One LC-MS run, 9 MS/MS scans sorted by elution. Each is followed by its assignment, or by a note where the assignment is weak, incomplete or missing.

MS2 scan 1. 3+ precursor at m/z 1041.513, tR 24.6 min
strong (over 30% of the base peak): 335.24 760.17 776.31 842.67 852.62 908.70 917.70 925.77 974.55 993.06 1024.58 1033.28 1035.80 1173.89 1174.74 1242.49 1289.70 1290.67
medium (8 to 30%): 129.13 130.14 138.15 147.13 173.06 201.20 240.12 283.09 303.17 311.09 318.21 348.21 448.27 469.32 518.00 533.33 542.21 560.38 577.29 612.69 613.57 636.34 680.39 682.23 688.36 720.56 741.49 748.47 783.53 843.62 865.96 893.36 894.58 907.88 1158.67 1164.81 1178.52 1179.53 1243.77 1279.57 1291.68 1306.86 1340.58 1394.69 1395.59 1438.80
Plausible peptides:
* SIFYQHPVSHGHQGKEPLSVSAVCGSAGNK via the M+1 peak [moderate, 80%]
* SIFYQHPVSHGHQ(+0.98)GKEPLSVSAVCGSAGNK [very weak, 5%]
A deamidated peptide is hard to tell from a heavier isotope of the unmodified one.
Neutral mass: 3121.517 Da (M+1 peak)
Peak assignments, assuming the first: 129.13: y1-H2O, 147.13: y1, 173.06: a2, 201.20: b2, 318.21: y3, 348.21: b3, 533.33: y6, 636.34: y7, 748.47: a6, 760.17: b13++, 776.31: b6, 852.62: b15++, 893.36: y10, 925.77: y27+++, 974.55: y28+++ or y11-H2O, 1158.67: b21++, 1164.81: y24-H2O++, 1173.89: y24++, 1178.52: b10-H2O, 1179.53: b10-H2O iso1, 1242.49: y25++, 1243.77: b23++, 1289.70: y14, 1290.67: y14 iso1

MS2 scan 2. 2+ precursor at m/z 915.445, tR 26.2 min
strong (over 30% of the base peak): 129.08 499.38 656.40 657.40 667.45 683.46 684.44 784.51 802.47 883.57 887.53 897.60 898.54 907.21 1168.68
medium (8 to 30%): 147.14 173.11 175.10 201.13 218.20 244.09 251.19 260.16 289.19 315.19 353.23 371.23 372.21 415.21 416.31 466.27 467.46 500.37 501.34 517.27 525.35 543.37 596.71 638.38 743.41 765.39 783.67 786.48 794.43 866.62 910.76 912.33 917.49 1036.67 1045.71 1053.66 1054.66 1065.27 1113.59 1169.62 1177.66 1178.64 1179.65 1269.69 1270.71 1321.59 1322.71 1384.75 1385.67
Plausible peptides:
* LSSSADTN(+0.98)GNAQPSPLAAK [weak, 50%]
* LSSSADTNGNAQ(+0.98)PSPLAAK [very weak, 35%]
* LSSSADTNGN(+0.98)AQPSPLAAK [very weak, 5%]
The site of the modification is ambiguous.
Neutral mass: 1828.875 Da
Peak assignments, assuming the first: 129.08: y1-H2O, 147.14: y1, 173.11: a2, 201.13: b2, 218.20: y2, 260.16: a3, 289.19: y3, 499.38: y5, 543.37: b6-H2O, 683.46: y7, 684.44: y7 iso1, 794.43: y8-NH3, 1053.66: y11, 1054.66: y11 iso1, 1168.68: y12, 1169.62: y12 iso1, 1269.69: y13, 1270.71: y13 iso1, 1384.75: y14, 1385.67: y14 iso1

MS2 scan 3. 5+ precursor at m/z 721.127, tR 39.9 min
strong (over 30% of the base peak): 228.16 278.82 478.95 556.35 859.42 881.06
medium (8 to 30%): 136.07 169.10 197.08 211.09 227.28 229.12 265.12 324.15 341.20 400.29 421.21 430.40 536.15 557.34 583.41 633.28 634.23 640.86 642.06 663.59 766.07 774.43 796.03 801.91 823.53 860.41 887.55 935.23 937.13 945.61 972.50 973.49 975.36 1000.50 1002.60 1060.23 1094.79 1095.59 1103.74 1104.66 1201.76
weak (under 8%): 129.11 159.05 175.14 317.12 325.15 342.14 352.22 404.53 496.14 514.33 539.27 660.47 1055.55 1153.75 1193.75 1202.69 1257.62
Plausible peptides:
* VQIPVSHPDPEPVSDNEDDSYDEEVHDPRAGR via the M+1 peak [weak, 55%]
* VQIPVSHPDPEPVSDN(+0.98)EDDSYDEEVHDPRAGR [very weak, 25%]
A deamidated peptide is hard to tell from a heavier isotope of the unmodified one.
Neutral mass: 3600.599 Da (M+1 peak)
Peak assignments, assuming the first: 136.07: imm(Y), 175.14: y1, 211.09: b2-NH3, 228.16: b2, 278.82: y5++, 324.15: b3-NH3, 341.20: b3, 536.15: b10++, 539.27: y5-NH3, 556.35: y5, 557.34: y5 iso1, 583.41: y10++, 640.86: y11++, 766.07: y13++, 823.53: y14++, 881.06: y15++, 945.61: y16++, 1002.60: y17++, 1060.23: y18++, 1103.74: y19++, 1201.76: y21++

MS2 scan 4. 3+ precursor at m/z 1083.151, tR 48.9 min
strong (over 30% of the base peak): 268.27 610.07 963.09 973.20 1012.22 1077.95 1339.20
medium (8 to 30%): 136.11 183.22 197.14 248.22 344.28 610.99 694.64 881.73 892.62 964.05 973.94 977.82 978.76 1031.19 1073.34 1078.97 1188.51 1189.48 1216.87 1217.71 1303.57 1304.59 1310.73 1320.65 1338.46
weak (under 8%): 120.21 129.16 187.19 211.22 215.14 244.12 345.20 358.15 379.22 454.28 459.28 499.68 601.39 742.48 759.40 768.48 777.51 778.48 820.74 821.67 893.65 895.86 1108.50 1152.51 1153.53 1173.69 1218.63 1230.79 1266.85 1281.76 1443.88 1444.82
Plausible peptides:
* ITFPLGGESGTSQ(+0.98)SEDSASSSSEDIEERDTK [very weak, 15%]
* ITFPLGGESGTSQSEDSASSSSEDIEERDTK via the M+1 peak [very weak, 15%]
Neutral mass: 3246.431 Da
Peak assignments, assuming the first: 120.21: imm(F), 129.16: y1-H2O, 187.19: a2, 197.14: b2-H2O, 215.14: b2, 248.22: y2, 344.28: b3-H2O, 459.28: b4, 601.39: a6, 759.40: y6-H2O, 820.74: y15++, 963.09: y28+++, 977.82: y18-H2O++ or y18-NH3++, 1012.22: y29+++, 1173.69: y22++, 1216.87: y23++, 1281.76: y24++, 1338.46: y26++, 1443.88: y28++

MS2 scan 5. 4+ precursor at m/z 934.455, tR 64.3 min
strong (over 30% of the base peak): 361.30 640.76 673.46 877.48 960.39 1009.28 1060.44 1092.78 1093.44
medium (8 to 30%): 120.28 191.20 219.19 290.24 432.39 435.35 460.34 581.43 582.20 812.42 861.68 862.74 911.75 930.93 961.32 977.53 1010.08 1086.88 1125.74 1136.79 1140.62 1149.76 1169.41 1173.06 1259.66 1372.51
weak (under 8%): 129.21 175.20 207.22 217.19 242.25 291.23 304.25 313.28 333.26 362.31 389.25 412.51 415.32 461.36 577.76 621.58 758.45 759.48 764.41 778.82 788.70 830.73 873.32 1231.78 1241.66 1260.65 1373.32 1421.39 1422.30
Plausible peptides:
* AFAAVPTVHPPENSATQPPTPGPAAS(+79.97)PEQLSFRER [moderate, 75%]
* AFAAVPTVHPPENSATQPPT(+79.97)PGPAASPEQLSFRER [very weak, 5%]
The site of the modification is ambiguous.
Neutral mass: 3733.791 Da
Peak assignments, assuming the first: 120.28: imm(F), 175.20: y1, 191.20: a2, 219.19: b2, 290.24: b3, 304.25: y2, 333.26: a4, 361.30: b4, 362.31: b4 iso1, 432.39: a5, 460.34: y3 or b5, 581.43: y9++, 640.76: y17+++, 673.46: y18+++, 861.68: y15++, 911.75: y17-H3PO4++, 960.39: y17++, 1009.28: y18++, 1060.44: y29+++, 1092.78: y30+++, 1125.74: y31+++, 1140.62: y33-H3PO4+++, 1173.06: y33+++, 1259.66: y23++, 1372.51: y26-H3PO4++ or y25++, 1421.39: y26++

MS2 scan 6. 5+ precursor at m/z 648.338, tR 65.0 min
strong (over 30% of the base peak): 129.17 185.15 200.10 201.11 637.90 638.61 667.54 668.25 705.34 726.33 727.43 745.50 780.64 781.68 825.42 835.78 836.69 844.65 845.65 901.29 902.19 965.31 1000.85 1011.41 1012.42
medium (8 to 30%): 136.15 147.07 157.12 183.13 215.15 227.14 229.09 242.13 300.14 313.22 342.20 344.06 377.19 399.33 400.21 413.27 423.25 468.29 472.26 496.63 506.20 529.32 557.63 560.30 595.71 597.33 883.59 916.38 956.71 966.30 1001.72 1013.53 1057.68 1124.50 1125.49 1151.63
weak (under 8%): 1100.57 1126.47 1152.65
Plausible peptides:
* SNHEEEVADLLAQIQASHITVERKDYLK via the M+1 peak [very strong, 98%]
Theoretical neutral mass: 3235.6473 Da; Intensity explained: 49%; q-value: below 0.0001; Neutral mass: 3236.654 Da (M+1 peak); Stretches of unproven order: S1-E4, A8-D9, A16-I19, T20-D25, Y26-L27
Peak assignments: 129.17: y1-H2O, 136.15: imm(Y), 147.07: y1, 413.27: b7++, 423.25: y3, 468.29: b4, 506.20: b9++, 597.33: b5, 667.54: y17+++, 705.34: y18+++, 726.33: b6, 727.43: b6 iso1, 780.64: y13++, 825.42: b7, 844.65: y14++, 901.29: y15++, 965.31: y16++, 1000.85: y17++, 1011.41: b9, 1012.42: b9 iso1, 1124.50: b10, 1125.49: b10 iso1, 1151.63: y9, 1152.65: y9 iso1

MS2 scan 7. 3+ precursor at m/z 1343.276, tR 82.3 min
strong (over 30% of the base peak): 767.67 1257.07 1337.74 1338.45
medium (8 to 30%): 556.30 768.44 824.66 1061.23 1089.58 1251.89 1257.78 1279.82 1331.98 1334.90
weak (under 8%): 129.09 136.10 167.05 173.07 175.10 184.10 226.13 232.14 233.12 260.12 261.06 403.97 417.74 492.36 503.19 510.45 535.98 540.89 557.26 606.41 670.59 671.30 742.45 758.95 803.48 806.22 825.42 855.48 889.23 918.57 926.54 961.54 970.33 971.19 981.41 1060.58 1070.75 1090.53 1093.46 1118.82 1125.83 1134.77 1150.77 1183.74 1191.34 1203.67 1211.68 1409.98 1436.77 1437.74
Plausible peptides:
* QMPYFGEKEVEMYQGAAQYENPPHIYALADSMYR via the M+1 peak [moderate, 75%]
* QMPYFGEKEVEMYQGAAQYEN(+0.98)PPHIYALADSMYR [very weak, 5%]
Neutral mass: 4026.806 Da (M+1 peak)
Peak assignments, assuming the first: 136.10: imm(Y), 175.10: y1, 232.14: a2, 260.12: b2, 503.19: b4-NH3, 556.30: y4, 671.30: y5, 742.45: y6, 767.67: y13++, 824.66: y14++, 855.48: y7, 926.54: y8, 981.41: b8, 1061.23: y18-H2O++, 1089.58: y9, 1090.53: y9 iso1, 1093.46: b9-NH3, 1257.07: y32+++, 1279.82: y22++, 1338.45: b11, 1436.77: y12, 1437.74: y12 iso1

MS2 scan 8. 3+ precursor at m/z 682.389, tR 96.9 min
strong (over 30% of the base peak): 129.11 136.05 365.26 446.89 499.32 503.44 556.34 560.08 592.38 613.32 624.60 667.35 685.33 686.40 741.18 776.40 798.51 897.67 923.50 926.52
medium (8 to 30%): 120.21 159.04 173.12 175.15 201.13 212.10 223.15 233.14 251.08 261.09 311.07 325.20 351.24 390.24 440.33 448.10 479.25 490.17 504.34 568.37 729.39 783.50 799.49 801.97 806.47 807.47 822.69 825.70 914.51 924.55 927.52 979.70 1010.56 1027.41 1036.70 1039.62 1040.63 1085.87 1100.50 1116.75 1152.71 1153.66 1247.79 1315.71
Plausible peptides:
* HIEVLHYLLQLWPVQR via the M+1 peak [very strong, 99%]
Theoretical neutral mass: 2043.1418 Da; Intensity explained: 54%; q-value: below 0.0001; Neutral mass: 2044.145 Da (M+1 peak); Stretches of unproven order: H1-I2, E3-V4, P13-Q15
Peak assignments: 136.05: imm(Y), 159.04: imm(W), 175.15: y1, 223.15: a2, 233.14: b2-H2O, 251.08: b2, 365.26: b6++, 446.89: b7++, 479.25: b4, 499.32: y4, 503.44: b8++, 560.08: b9++, 592.38: b5, 667.35: y5-H2O, 685.33: y5, 729.39: b6, 783.50: y12++, 798.51: y6, 799.49: y6 iso1, 897.67: y14++, 926.52: y7, 927.52: y7 iso1, 1039.62: y8, 1152.71: y9, 1153.66: y9 iso1, 1315.71: y10

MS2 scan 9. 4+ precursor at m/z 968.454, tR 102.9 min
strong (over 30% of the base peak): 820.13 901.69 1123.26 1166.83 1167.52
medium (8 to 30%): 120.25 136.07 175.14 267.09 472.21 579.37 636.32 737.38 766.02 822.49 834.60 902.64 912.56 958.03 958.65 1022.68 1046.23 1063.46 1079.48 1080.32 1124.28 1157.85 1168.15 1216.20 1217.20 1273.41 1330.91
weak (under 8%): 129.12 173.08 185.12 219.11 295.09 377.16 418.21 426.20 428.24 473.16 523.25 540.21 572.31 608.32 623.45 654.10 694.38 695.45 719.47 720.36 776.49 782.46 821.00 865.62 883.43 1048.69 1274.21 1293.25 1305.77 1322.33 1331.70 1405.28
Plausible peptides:
* YMNNITYYFDNVSSNEIYSMDQELLKDYIKR via the M+1 peak [very weak, 35%]
* YMNNITYYFDN(+0.98)VSSNEIYSMDQELLKDYIKR [very weak, 35%]
* YMNNITYYFDNVSSN(+0.98)EIYSMDQELLKDYIKR [very weak, 15%]
Neutral mass: 3869.787 Da (M+1 peak)
Peak assignments, assuming the first: 120.25: imm(F), 136.07: imm(Y), 175.14: y1, 267.09: a2, 295.09: b2, 523.25: b4, 579.37: y4, 608.32: a5, 636.32: b5, 694.38: y5, 719.47: b6-H2O, 737.38: b6, 776.49: y12++, 820.13: y13++, 822.49: y6, 883.43: b7-NH3, 901.69: y14++, 958.03: y15++, 1022.68: y16++, 1048.69: y8, 1063.46: b8, 1079.48: y17++, 1123.26: y18++, 1157.85: y19-H2O++, 1166.83: y19++, 1216.20: y20++, 1273.41: y21++, 1305.77: y10, 1330.91: y22++

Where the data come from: The sample was taken from Mus musculus. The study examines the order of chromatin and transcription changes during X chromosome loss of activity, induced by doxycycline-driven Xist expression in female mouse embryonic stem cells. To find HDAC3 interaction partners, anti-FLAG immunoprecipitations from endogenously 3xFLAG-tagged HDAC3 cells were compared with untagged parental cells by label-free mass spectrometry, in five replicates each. The sample: strain: TX1072 female embryonic stem cell line or derived clone; material: embryonic stem cell nuclear extract; extract: anti-FLAG immunoprecipitation, on-bead digest. The peptides result from digestion with trypsin. Instrument: Orbitrap Fusion; fragmentation: HCD. Fragment masses are of low resolution, good to about 0.5 m/z.